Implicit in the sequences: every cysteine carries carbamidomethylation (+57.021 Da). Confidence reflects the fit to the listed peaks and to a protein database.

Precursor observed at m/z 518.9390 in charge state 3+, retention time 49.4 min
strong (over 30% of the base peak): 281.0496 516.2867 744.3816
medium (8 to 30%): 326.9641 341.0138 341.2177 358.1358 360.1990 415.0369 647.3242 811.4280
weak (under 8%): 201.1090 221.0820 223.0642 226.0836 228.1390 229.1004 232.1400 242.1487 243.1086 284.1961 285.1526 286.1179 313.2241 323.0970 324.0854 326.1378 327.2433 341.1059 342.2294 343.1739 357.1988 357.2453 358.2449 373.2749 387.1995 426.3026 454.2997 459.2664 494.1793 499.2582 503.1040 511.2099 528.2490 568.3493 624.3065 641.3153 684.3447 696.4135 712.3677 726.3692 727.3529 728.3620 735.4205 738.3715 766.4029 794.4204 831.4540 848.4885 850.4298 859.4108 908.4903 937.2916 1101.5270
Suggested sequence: VAIGINQDPMGVQGR
Conf.: firm
Mods: none | Theoretical neutral mass: 1553.7984 Da | Mass error: -2.1 ppm | Cleavages seen: 12 of 14 | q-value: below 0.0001 | Measured neutral mass: 1553.795 Da | Order not fixed by the main ion series: A2-I3, G14-R15
Peak annotations: 232.1400 (y2) | 360.1990 (y3) | 459.2664 (y4) | 516.2867 (y5) | 647.3242 (y6) | 744.3816 (y7) | 859.4108 (y8) | 1101.5270 (y10) | 728.3620 (y14^2) | 284.1961 (b3) | 341.2177 (b4) | 454.2997 (b5) | 568.3493 (b6) | 696.4135 (b7) | 811.4280 (b8) | 908.4903 (b9) | 343.1739 (y3-NH3) | 499.2582 (y5-NH3) | 727.3529 (y7-NH3) | 684.3447 (y13-NH3^2) | 313.2241 (a4) | 229.1004 (int. PM) | 242.1487 (int. AIG) | 243.1086 (int. NQ) | 285.1526 (int. GIN) | 358.1358 (int. NQD)

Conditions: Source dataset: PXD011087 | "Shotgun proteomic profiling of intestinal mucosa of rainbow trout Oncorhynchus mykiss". The analysed material came from Oncorhynchus mykiss. Conditions of this sample: material: posterior intestinal mucosa; treatment: Yersinia ruckeri biotype 2 (A7959-11) bath exposure; time: 3 days post exposure; extract: FASP tryptic digest. Peptides were generated by digestion with trypsin. The mass spectrometer was TripleTOF 5600.